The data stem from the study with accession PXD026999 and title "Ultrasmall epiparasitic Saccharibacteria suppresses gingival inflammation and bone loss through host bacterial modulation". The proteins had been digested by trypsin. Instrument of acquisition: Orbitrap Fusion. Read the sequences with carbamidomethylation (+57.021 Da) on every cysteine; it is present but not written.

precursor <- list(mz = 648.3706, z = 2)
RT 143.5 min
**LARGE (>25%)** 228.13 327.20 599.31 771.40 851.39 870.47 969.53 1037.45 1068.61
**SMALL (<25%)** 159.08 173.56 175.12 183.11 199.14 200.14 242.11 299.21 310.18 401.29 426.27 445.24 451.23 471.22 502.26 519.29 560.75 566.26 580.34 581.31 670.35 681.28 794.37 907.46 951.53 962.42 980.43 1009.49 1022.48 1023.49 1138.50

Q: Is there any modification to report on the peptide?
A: None.

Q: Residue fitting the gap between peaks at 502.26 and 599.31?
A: Subtraction gives 97.05, which matches the residue mass of proline (P) (97.05).

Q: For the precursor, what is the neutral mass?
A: Mass (neutral) 1294.727 Da, computed as (m/z − 1.00728) × 2.

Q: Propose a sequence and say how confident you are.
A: NLVVVTAPGPGSGK
Confidence: 0.99

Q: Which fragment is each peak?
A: 445.24: y_5+ | 502.26: y_6+ | 599.31: y_7+ | 670.35: y_8+ | 771.40: y_9+ | 870.47: y_10+ | 969.53: y_11+ | 1068.61: y_12+ | 228.13: b_2+ | 327.20: b_3+ | 426.27: b_4+ | 581.31: y_7-H2O+ | 951.53: y_11-H2O+ | 310.18: b_3-NH3+ | 200.14: a_2+ | 299.21: a_3+ | 199.14: internal-VV | 242.11: internal-PGS

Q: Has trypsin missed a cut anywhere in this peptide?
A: No, none.

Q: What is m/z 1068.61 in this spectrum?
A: For m/z 1068.61, the assignment is y_12+: the last 12 residues (VVVTAPGPGSGK), charge 1+.

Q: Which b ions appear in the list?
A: b2, b3 and b4.